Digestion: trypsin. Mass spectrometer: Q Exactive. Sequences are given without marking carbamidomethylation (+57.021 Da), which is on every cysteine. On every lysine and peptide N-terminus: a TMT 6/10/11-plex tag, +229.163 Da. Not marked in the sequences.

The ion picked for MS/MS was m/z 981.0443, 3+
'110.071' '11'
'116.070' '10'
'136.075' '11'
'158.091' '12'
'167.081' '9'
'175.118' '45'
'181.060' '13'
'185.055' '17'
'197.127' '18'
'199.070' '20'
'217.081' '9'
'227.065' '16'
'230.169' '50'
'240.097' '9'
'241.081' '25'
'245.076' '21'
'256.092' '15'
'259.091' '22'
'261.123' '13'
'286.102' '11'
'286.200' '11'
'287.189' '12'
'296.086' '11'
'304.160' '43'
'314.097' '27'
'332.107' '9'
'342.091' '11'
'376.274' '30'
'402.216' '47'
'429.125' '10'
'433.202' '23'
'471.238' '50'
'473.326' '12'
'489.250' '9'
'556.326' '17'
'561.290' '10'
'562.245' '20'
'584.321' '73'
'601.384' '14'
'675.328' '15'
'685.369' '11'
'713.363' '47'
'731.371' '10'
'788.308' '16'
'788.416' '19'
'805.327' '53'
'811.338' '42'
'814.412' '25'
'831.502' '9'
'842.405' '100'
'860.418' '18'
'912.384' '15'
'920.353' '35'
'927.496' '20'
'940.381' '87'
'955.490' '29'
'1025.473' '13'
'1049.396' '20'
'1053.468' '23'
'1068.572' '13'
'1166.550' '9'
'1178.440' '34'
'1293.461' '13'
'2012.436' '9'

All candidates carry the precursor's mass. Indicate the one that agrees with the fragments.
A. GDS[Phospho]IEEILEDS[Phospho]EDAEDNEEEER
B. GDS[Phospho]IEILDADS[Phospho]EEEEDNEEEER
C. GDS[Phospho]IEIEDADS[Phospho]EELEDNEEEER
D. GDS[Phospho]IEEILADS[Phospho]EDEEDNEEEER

D, that is, GDS[Phospho]IEEILADS[Phospho]EDEEDNEEEER. Matched b and y ions by option: 13 for A, 11 for B, 11 for C and 15 for D.

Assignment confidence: confident
Fragment assignments:
158.091 → y1-17
175.118 → y1
217.081 → internal-ED-28
227.065 → internal-ED-18
230.169 → cleaved tag
241.081 → internal-EE-18
245.076 → internal-ED
259.091 → internal-EE
287.189 → b1
304.160 → y2
402.216 → b2
433.202 → y3
471.238 → b3-98
562.245 → y4
584.321 → b4-98
713.363 → b5-98
788.308 → y6-17
805.327 → y6
811.338 → b5
842.405 → b6-98
912.384 → a6
920.353 → y7
940.381 → b6
955.490 → b7-98
1025.473 → a7
1049.396 → y8
1053.468 → b7
1068.572 → b8-98
1166.550 → b8
1178.440 → y9
1293.461 → y10